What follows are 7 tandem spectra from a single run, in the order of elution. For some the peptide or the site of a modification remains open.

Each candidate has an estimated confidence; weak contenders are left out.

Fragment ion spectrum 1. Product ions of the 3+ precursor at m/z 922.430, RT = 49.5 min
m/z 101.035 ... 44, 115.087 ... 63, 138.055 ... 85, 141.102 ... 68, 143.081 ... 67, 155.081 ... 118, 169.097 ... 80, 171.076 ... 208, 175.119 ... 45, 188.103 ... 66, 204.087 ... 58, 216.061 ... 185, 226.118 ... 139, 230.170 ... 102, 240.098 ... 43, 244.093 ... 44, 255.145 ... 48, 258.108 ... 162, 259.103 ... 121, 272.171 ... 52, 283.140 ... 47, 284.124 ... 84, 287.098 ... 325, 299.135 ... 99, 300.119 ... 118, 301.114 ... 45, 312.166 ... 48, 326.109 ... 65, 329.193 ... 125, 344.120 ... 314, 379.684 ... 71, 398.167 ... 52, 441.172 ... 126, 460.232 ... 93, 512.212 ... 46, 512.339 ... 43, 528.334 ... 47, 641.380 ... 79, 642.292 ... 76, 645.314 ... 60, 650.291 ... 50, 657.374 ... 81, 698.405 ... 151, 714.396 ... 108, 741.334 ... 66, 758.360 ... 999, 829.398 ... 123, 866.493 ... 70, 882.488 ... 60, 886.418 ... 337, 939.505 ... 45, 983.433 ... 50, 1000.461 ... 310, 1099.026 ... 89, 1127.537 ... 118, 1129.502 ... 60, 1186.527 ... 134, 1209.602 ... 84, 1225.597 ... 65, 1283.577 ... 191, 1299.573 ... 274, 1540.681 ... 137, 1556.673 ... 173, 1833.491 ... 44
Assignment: [TMT6plex]-TC[Carbamidomethyl]GSYC[Carbamidomethyl]GGRAFSC[Carbamidomethyl]ISAC[Carbamidomethyl]GPRPGR at M+2 [0.60]
Fragment matches:
| m/z | ion |
|---|---|
| 175.119 | y1 |
| 230.170 | whole tag |
| 312.166 | y3-NH3 |
| 329.193 | y3 |
| 650.291 | b10^2 |
| 1299.573 | b10 |

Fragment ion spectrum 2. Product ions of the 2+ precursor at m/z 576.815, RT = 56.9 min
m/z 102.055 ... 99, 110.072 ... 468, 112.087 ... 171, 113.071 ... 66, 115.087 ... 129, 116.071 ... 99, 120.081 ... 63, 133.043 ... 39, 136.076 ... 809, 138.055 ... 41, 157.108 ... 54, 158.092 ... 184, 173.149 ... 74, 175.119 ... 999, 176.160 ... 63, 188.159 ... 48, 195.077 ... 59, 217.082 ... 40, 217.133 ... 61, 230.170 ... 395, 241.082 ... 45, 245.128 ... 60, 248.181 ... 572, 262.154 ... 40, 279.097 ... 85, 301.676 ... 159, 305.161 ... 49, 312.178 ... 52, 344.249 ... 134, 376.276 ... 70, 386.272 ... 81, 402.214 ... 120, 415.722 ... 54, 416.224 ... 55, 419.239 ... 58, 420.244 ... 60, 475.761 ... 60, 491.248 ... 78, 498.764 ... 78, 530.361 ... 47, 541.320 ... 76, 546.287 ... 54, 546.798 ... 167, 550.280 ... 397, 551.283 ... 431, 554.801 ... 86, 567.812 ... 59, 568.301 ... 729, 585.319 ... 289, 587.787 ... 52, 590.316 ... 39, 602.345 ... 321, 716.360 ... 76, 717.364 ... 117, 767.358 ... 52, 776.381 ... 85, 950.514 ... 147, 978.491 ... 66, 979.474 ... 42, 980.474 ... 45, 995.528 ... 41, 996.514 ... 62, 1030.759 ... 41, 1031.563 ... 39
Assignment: [TMT6plex]-RTDMPFR at M+1 [0.98]
Formula: C47[13C]4H83N14[15N]O13S
Calculated mass: 1150.6120 Da
Fragment matches:
| m/z | ion |
|---|---|
| 112.087 | Imm-R-NH3 |
| 120.081 | Imm-F |
| 157.108 | y1-H2O |
| 158.092 | y1-NH3 |
| 175.119 | y1 |
| 230.170 | whole tag |
| 305.161 | y2-NH3 |
| 386.272 | b1 |
| 402.214 | y3-NH3 |
| 415.722 | b5^2 |
| 416.224 | b5^2 13C |
| 419.239 | y3 |
| 550.280 | y4 |
| 551.283 | y4 13C |
| 585.319 | b3-NH3 |
| 602.345 | b3 |
| 716.360 | b4-NH3 |
| 717.364 | b4-NH3 13C |

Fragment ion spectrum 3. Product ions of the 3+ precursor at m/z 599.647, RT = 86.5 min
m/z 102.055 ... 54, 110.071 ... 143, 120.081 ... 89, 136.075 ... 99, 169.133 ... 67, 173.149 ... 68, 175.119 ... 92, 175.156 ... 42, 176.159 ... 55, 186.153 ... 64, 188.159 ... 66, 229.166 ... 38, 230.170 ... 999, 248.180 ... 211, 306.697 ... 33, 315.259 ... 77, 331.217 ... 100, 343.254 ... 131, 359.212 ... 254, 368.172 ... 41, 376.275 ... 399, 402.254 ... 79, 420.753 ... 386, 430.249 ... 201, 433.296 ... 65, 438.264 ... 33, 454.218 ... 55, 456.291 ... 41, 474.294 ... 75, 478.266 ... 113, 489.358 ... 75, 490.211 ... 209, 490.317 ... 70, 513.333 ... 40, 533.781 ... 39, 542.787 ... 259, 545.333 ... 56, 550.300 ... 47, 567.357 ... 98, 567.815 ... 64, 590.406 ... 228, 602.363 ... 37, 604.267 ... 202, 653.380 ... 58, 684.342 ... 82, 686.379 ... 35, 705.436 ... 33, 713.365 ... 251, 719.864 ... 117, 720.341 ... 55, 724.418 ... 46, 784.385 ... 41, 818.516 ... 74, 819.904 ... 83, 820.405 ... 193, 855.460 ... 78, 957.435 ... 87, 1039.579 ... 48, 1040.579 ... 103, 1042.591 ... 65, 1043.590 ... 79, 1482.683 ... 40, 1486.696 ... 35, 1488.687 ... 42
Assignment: [TMT6plex]-EAPADEDIDTLK[TMT6plex] and a sodium ion in place of a proton (+21.982 Da), position not fixed by the fragments [0.90]
Fragment matches:
| m/z | ion |
|---|---|
| 102.055 | Imm-E |
| 230.170 | whole tag |
| 331.217 | a1 |
| 359.212 | b1 |
| 376.275 | y1 |
| 402.254 | a2 |
| 430.249 | b2 |
| 478.266 | y6^2 |
| 489.358 | y2 |
| 533.781 | y7-H2O^2 |
| 542.787 | y7^2 |
| 590.406 | y3 |
| 684.342 | y10^2 |
| 705.436 | y4 |
| 713.365 | b5 |
| 719.864 | y11^2 |
| 818.516 | y5 |

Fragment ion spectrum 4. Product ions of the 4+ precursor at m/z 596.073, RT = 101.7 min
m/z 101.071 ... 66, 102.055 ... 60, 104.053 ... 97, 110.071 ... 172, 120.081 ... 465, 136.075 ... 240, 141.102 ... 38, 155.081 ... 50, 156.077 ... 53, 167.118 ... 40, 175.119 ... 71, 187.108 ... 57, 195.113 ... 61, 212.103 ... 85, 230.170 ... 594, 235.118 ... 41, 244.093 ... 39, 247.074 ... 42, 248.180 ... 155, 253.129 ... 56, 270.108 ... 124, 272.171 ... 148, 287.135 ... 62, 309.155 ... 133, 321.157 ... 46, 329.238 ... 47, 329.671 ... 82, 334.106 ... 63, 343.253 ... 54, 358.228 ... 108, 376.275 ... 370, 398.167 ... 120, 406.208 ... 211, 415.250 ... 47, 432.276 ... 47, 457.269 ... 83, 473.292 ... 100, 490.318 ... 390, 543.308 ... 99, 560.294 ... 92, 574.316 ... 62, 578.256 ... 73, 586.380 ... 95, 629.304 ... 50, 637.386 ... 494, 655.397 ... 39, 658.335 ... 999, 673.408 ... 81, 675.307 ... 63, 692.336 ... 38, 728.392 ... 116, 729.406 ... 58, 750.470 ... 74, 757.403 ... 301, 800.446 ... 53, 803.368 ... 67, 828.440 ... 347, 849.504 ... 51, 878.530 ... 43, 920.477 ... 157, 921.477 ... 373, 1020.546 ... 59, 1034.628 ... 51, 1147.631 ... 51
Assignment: [TMT6plex]-QGQDVAPPPNPGDQIFNK[TMT6plex] at M+1 [0.99]
Formula: C100[13C]8H168N26[15N]2O32
Calculated mass: 2379.2589 Da
Fragment matches:
| m/z | ion |
|---|---|
| 101.071 | Imm-Q |
| 120.081 | Imm-F |
| 155.081 | internal PG |
| 167.118 | internal PP-CO |
| 195.113 | internal PP |
| 212.103 | internal PN |
| 230.170 | whole tag |
| 244.093 | internal QD |
| 270.108 | internal PGD |
| 309.155 | internal PPN |
| 358.228 | b1 |
| 376.275 | y1 |
| 398.167 | internal PGDQ |
| 406.208 | internal PPPN |
| 415.250 | b2 |
| 473.292 | y2-NH3 |
| 490.318 | y2 |
| 543.308 | b3 |
| 574.316 | y8^2 |
| 578.256 | internal PPNPGD |
| 637.386 | y3 |
| 658.335 | b4 |
| 728.392 | y11^2 |
| 729.406 | a5 |
| 750.470 | y4 |
| 757.403 | b5 |
| 800.446 | a6 |
| 828.440 | b6 |
| 878.530 | y5 |
| 1147.631 | y8 |

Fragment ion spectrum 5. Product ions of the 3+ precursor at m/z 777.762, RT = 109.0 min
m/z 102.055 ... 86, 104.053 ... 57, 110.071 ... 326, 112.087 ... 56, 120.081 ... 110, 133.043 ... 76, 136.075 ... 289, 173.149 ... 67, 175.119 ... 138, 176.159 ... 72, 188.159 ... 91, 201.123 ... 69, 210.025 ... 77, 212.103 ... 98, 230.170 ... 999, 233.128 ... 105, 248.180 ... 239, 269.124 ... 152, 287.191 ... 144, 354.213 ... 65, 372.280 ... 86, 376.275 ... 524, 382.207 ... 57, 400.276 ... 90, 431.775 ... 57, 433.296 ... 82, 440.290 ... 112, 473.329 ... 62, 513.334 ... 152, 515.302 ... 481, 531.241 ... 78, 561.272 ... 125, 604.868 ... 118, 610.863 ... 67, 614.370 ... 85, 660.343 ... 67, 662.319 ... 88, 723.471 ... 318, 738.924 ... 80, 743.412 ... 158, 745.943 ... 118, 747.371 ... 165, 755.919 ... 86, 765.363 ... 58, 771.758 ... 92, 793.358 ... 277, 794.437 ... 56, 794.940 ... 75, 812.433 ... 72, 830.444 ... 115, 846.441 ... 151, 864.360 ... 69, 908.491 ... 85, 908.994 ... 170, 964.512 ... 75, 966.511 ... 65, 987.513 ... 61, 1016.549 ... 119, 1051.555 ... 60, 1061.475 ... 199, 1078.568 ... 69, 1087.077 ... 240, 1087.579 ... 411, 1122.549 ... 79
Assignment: [TMT6plex]-GLDVESYESLERPLHK[TMT6plex] at M+1 [0.99]
Formula: C98[13C]8H170N24[15N]2O32
Calculated mass: 2329.2684 Da
Fragment matches:
| m/z | ion |
|---|---|
| 102.055 | Imm-E |
| 110.071 | Imm-H |
| 112.087 | Imm-R-NH3 |
| 136.075 | Imm-Y |
| 230.170 | whole tag |
| 287.191 | b1 |
| 372.280 | a2 |
| 376.275 | y1 |
| 400.276 | b2 |
| 431.775 | y5-NH3^2 |
| 440.290 | y5^2 |
| 513.334 | y2 |
| 515.302 | b3 |
| 604.868 | y8^2 |
| 614.370 | b4 |
| 723.471 | y4 |
| 743.412 | b5 |
| 771.758 | p-NH3^3 |
| 794.437 | y11^2 |
| 794.940 | y11^2 13C |
| 812.433 | b6-H2O |
| 830.444 | b6 |
| 908.491 | y13^2 |
| 908.994 | y13^2 13C |
| 1122.549 | b8 |

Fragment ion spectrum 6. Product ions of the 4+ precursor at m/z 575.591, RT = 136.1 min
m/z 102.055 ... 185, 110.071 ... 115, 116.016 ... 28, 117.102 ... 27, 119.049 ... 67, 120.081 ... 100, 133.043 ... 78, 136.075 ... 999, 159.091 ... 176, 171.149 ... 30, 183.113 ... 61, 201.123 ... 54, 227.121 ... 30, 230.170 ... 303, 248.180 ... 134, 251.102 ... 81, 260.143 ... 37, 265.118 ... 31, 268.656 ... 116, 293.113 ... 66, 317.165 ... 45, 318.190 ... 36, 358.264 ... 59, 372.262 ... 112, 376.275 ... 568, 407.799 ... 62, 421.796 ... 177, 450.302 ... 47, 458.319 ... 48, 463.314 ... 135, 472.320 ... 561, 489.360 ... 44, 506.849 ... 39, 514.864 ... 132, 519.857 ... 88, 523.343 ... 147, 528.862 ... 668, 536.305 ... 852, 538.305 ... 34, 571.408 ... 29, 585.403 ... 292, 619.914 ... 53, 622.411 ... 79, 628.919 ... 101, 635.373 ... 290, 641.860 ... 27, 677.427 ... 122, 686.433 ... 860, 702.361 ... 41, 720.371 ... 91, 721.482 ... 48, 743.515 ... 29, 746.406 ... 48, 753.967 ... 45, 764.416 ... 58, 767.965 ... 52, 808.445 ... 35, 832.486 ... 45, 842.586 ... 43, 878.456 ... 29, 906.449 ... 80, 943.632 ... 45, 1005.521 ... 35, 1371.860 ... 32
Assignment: [TMT6plex]-K[TMT6plex]GVVTLLSDYEVC[Carbamidomethyl]K[TMT6plex] at M+1 [0.99]
Formula: C95[13C]12H179N20[15N]3O29S
Calculated mass: 2297.3273 Da
Fragment matches:
| m/z | ion |
|---|---|
| 102.055 | Imm-E |
| 133.043 | Imm-C(cam) |
| 136.075 | Imm-Y |
| 183.113 | internal VT-H2O |
| 201.123 | internal VT |
| 230.170 | whole tag |
| 260.143 | y2-NH3^2 |
| 265.118 | internal YE-CO |
| 268.656 | y2^2 |
| 293.113 | internal YE |
| 318.190 | y3^2 |
| 358.264 | y1-H2O |
| 372.262 | b3^2 |
| 376.275 | y1 |
| 421.796 | b4^2 |
| 463.314 | b5-H2O^2 |
| 472.320 | b5^2 |
| 519.857 | b6-H2O^2 |
| 528.862 | b6^2 |
| 536.305 | y2 |
| 585.403 | b7^2 |
| 619.914 | b8-H2O^2 |
| 628.919 | b8^2 |
| 635.373 | y3 |
| 677.427 | b9-H2O^2 |
| 686.433 | b9^2 |
| 720.371 | y10-NH3^2 |
| 743.515 | b3 |
| 746.406 | y4-H2O |
| 764.416 | y4 |
| 767.965 | b10^2 |
| 832.486 | b11^2 |
| 842.586 | b4 |
| 943.632 | b5 |
| 1371.860 | b9 |

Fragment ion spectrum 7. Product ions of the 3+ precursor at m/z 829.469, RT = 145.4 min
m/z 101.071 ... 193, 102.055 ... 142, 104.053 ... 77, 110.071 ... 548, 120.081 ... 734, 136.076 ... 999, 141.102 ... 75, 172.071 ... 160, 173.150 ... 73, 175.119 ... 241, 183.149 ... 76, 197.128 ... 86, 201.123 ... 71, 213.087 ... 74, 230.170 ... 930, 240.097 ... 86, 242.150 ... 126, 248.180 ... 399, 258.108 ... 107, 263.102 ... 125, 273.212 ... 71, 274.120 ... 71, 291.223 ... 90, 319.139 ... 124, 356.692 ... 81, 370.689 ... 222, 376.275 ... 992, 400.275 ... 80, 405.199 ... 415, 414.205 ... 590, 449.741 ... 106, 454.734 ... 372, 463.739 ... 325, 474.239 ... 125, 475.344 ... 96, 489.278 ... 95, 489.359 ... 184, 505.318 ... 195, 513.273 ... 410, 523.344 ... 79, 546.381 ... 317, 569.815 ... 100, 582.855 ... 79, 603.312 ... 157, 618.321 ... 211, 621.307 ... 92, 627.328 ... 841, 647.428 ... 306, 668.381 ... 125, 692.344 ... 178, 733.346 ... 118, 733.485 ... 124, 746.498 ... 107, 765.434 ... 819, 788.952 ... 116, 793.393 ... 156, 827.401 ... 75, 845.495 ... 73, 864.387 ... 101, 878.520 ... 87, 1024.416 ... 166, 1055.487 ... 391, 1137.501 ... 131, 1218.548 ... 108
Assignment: [TMT6plex]-NMGAHSVVLDLLQIPYEK[TMT6plex] at M+1 [0.99]
Formula: C107[13C]8H187N25[15N]2O31S
Calculated mass: 2484.3816 Da
Fragment matches:
| m/z | ion |
|---|---|
| 101.071 | Imm-Q |
| 102.055 | Imm-E |
| 104.053 | Imm-M |
| 110.071 | Imm-H |
| 136.076 | Imm-Y |
| 230.170 | whole tag |
| 242.150 | internal LQ |
| 370.689 | b5^2 |
| 376.275 | y1 |
| 405.199 | b6-H2O^2 |
| 414.205 | b6^2 |
| 454.734 | b7-H2O^2 |
| 463.739 | b7^2 |
| 505.318 | y2 |
| 513.273 | b8^2 |
| 569.815 | b9^2 |
| 603.312 | b4 |
| 618.321 | b10-H2O^2 |
| 627.328 | b10^2 |
| 668.381 | y3 |
| 765.434 | y4 |
| 827.401 | b6 |
| 878.520 | y5 |

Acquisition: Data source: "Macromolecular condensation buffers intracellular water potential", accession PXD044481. Material from Mus musculus was analysed. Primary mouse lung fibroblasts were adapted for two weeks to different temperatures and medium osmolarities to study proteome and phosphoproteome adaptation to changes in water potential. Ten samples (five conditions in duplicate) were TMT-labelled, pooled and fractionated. Sample details: material: primary lung fibroblasts; tmt channels: control, hypoosmotic, hyperosmotic, low temperature, high temperature (duplicates) mixed in one run. Proteolysis was carried out with trypsin. Measured on Q Exactive (HCD).